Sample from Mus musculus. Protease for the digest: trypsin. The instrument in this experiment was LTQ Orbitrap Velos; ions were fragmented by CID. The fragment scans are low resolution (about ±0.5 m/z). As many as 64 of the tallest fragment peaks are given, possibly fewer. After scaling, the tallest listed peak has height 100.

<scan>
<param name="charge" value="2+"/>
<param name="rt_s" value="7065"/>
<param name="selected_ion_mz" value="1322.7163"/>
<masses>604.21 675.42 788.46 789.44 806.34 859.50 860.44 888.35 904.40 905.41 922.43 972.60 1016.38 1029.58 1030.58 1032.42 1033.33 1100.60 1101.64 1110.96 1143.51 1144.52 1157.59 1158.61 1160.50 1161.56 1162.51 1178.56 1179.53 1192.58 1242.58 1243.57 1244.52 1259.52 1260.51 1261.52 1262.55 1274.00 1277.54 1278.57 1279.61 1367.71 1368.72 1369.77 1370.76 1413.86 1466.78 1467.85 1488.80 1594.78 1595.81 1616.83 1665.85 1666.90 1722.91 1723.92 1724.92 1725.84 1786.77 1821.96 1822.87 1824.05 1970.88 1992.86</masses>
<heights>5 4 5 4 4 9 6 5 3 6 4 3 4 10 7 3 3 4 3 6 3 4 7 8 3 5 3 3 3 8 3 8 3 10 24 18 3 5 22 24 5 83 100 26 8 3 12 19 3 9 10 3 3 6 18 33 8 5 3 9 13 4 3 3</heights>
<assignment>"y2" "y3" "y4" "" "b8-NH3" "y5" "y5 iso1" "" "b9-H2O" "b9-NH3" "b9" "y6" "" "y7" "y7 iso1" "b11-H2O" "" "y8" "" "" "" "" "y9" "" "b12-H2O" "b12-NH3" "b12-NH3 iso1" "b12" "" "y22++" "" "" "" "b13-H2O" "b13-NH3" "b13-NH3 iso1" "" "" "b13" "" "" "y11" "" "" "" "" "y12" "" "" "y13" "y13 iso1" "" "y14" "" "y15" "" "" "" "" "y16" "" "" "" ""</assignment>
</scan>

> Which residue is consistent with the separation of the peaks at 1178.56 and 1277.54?
A difference of 98.98 is observed; it matches valine (V), residue mass 99.07.

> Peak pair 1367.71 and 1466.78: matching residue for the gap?
The difference is 99.07, which corresponds to valine (V), residue mass 99.07.

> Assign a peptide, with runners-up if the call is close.
NFYGGNGIVGAQVPLGAGIALAC[Nethylmaleimide]K[TMT6plex] [99%]

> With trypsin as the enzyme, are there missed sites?
No site was missed.

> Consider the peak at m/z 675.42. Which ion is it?
You are looking at y3 at m/z 675.42, which corresponds to the last 3 residues (ACK), charge 1+.